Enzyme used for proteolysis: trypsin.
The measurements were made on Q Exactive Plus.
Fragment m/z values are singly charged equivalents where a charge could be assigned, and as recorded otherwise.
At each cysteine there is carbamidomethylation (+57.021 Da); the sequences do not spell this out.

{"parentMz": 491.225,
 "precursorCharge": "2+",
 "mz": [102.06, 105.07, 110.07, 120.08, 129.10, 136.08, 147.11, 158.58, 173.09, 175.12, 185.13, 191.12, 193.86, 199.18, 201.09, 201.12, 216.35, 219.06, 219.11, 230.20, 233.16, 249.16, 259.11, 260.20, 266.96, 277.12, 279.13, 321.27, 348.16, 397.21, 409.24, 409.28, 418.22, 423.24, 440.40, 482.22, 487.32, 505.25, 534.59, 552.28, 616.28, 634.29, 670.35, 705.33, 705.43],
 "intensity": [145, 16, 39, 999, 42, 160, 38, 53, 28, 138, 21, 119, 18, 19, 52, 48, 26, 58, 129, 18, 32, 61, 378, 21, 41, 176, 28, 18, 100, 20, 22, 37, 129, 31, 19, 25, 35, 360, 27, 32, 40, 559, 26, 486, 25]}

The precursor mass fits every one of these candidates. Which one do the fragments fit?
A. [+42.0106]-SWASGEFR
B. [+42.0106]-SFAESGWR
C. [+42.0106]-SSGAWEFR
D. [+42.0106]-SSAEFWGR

Result: B, [+42.0106]-SFAESGWR. b and y ions matched to peaks: 1 for A, 7 for B, 1 for C and 2 for D.

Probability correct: 99%
Fragment ions: 102.06 a1, 120.08 imm(F), 173.09 internal-AE-CO, 175.12 y1, 191.12 internal-FA-CO, 201.09 internal-AE, 219.11 internal-FA, 259.11 b2-H2O, 277.12 b2, 348.16 b3, 418.22 y3, 482.22 precursor-H2O++, 505.25 y4, 616.28 y5-H2O, 634.29 y5, 705.33 y6